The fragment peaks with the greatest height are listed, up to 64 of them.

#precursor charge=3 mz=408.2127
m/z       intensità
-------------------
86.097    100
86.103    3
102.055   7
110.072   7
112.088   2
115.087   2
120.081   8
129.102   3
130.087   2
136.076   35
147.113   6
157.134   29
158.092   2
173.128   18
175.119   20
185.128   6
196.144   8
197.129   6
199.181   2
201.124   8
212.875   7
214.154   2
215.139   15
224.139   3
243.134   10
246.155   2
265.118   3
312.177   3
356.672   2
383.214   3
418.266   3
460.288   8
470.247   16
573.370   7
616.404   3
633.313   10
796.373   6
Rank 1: ALLEYYSAHR - 99%
Precursor mass error: +1.7 ppm; Explained intensity: 72%; Bond coverage: 7 of 9; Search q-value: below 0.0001; Precursor neutral mass: 1221.616 Da
Fragment ions: 175.119 is y1+, 312.177 is y2+, 383.214 is y3+, 470.247 is y4+, 633.313 is y5+, 796.373 is y6+, 185.128 is b2+, 158.092 is y1-NH3+, 157.134 is a2+, 215.139 is int LE-CO, 243.134 is int LE, 86.097 is immonium L/I, 102.055 is immonium E, 110.072 is immonium H, 112.088 is immonium R-NH3, 136.076 is immonium Y

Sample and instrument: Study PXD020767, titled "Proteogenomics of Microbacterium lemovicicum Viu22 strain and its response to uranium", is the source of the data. Species: Microbacterium sp. LEw-1055. Conditions of this sample: strain: Viu22. Proteins were digested with trypsin. MS/MS acquired on Q Exactive HF.